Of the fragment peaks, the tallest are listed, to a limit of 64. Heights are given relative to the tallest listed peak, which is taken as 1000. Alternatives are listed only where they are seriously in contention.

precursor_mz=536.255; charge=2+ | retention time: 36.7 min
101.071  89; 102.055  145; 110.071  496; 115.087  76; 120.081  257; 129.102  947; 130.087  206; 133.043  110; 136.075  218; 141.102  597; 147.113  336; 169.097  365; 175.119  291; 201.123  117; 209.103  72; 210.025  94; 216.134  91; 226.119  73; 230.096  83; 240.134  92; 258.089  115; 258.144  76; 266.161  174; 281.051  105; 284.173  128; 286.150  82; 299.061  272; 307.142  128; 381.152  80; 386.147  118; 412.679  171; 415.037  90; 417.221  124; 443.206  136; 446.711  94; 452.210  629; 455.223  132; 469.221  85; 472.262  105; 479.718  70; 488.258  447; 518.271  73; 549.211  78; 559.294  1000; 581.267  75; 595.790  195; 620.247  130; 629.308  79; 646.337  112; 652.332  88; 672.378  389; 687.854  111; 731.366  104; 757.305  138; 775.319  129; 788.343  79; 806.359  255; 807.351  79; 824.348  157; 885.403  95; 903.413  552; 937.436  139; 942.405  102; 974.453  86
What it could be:
1. PAPC(cam)QYAHK - 0.99
Modifications: carbamidomethylation on C4 | Formula: C47H70N14O13S | Calculated mass: 1070.4967 Da | Intensity explained: 49% | Observed mass: 1070.495 Da | Order not fixed by the main ion series: Y6-A7
Peaks accounted for: 101.07 (imm Q), 110.07 (imm H), 129.10 (y(1)-H2O), 130.09 (y(1)-NH3), 133.04 (imm C(cam)), 136.08 (imm Y), 141.10 (a(2)), 147.11 (y(1)), 169.10 (b(2)), 266.16 (y(2)-H2O), 284.17 (y(2)), 386.15 (internal PC(cam)Q), 452.21 (y(7)(2+)), 518.27 (y(4)), 549.21 (internal PC(cam)QY), 620.25 (internal PC(cam)QYA), 629.31 (y(5)-NH3), 646.34 (y(5)), 757.31 (internal PC(cam)QYAH), 788.34 (b(7)), 806.36 (y(6)), 903.41 (y(7)), 974.45 (y(8))

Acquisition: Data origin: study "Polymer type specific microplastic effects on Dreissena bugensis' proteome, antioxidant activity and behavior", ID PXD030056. Taxon: Dreissena rostriformis bugensis. Sample conditions: material: digestive gland. The proteins had been digested by trypsin. Note that the instrument was Q Exactive HF-X.